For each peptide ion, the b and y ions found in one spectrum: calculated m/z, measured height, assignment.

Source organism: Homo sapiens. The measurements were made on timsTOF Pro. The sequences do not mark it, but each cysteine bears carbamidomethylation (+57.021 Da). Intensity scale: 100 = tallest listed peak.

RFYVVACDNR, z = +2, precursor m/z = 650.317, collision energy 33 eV
(289.162, 90) [y2]
(635.257, 78) [y5]
(665.377, 46) [b5]
(734.325, 71) [y6]
(736.414, 100) [b6]
(833.393, 57) [y7]
(1011.472, 73) [b8]
(1143.525, 65) [y9]

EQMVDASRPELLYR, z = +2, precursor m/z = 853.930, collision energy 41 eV
(258.108, 100) [b2]
(674.281, 50) [b6]
(790.446, 60) [y6]
(1143.510, 99) [b10]
(1369.678, 57) [b12]

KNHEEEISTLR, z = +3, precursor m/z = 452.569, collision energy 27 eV
(243.145, 6) [b2]
(288.203, 7) [y2]
(319.648, 8) [b5 2+]
(380.204, 4) [b3]
(384.170, 4) [b6 2+]
(389.251, 9) [y3]
(424.230, 4) [y7 2+]
(476.283, 100) [y4]
(484.228, 7) [b8 2+]
(509.247, 12) [b4]
(557.280, 14) [y9 2+]
(589.367, 37) [y5]
(614.302, 4) [y10 2+]
(638.289, 12) [b5]
(718.409, 20) [y6]
(767.332, 21) [b6]
(847.452, 8) [y7]
(880.416, 5) [b7]
(967.448, 2) [b8]
(976.495, 7) [y8]

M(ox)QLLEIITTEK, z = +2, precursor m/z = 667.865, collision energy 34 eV
(276.155, 50) [y2]
(377.203, 37) [y3]
(389.185, 59) [b3]
(478.251, 90) [y4]
(502.269, 39) [b4]
(591.335, 100) [y5]
(631.312, 40) [b5]
(704.419, 48) [y6]
(744.396, 72) [b6]
(833.461, 84) [y7]
(857.480, 21) [b7]
(946.546, 65) [y8]
(1059.630, 52) [y9]
(1187.688, 28) [y10]

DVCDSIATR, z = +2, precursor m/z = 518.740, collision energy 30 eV
(347.204, 18) [y3]
(460.288, 32) [y4]
(547.320, 88) [y5]
(662.347, 100) [y6]
(822.377, 82) [y7]
(862.361, 25) [b8]

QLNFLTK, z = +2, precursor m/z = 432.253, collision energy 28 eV
(248.160, 47) [y2]
(356.193, 63) [b3]
(361.245, 48) [y3]
(503.261, 50) [b4]
(508.313, 58) [y4]
(616.345, 8) [b5]
(622.356, 100) [y5]
(717.393, 42) [b6]
(735.440, 38) [y6]

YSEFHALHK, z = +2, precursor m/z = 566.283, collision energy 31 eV
(284.172, 82) [y2]
(380.145, 68) [b3]
(468.293, 64) [y4]
(605.352, 100) [y5]
(664.273, 52) [b5]
(735.310, 73) [b6]
(752.420, 67) [y6]
(848.394, 60) [b7]
(881.463, 73) [y7]
(968.495, 43) [y8]

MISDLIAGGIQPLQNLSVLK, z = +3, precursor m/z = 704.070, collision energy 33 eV
(359.265, 84) [y3]
(401.245, 54) [y7 2+]
(446.297, 82) [y4]
(559.381, 54) [y5]
(560.275, 87) [b5]
(570.343, 92) [y10 2+]
(673.359, 54) [b6]
(673.424, 59) [y6]
(719.425, 39) [y14 2+]
(801.483, 54) [y7]
(858.439, 68) [b9]
(914.567, 38) [y8]
(971.523, 50) [b10]
(1011.620, 100) [y9]
(1099.582, 54) [b11]
(1139.678, 63) [y10]

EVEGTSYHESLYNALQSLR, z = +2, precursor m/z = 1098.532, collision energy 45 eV
(516.230, 100) [b5]
(616.378, 61) [y5]
(903.384, 55) [b8]
(964.521, 66) [y8]
(1077.605, 99) [y9]
(1164.637, 61) [y10]
(1293.680, 60) [y11]
(1580.686, 44) [b14]

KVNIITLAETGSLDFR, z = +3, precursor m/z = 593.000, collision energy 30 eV
(322.187, 22) [y2]
(398.203, 42) [y7 2+]
(427.279, 100) [b8 2+]
(437.214, 50) [y3]
(455.298, 89) [b4]
(550.298, 34) [y4]
(568.382, 55) [b5]
(637.330, 42) [y5]
(669.429, 52) [b6]
(694.352, 52) [y6]
(782.513, 79) [b7]
(795.400, 46) [y7]
(853.551, 66) [b8]
(924.442, 25) [y8]
(982.593, 83) [b9]

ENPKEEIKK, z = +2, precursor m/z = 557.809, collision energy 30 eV
(598.283, 81) [b5]
(646.377, 74) [y5]
(727.326, 52) [b6]
(774.472, 48) [y6]
(840.410, 48) [b7]
(871.525, 100) [y7]

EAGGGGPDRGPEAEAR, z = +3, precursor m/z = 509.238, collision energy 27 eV
(246.156, 54) [y2]
(443.230, 69) [y8 2+]
(446.236, 44) [y4]
(549.270, 100) [y10 2+]
(577.781, 98) [y11 2+]
(606.292, 92) [y12 2+]
(634.803, 42) [y13 2+]
(663.313, 62) [y14 2+]
(672.331, 40) [y6]
(698.832, 36) [y15 2+]
(729.353, 51) [y7]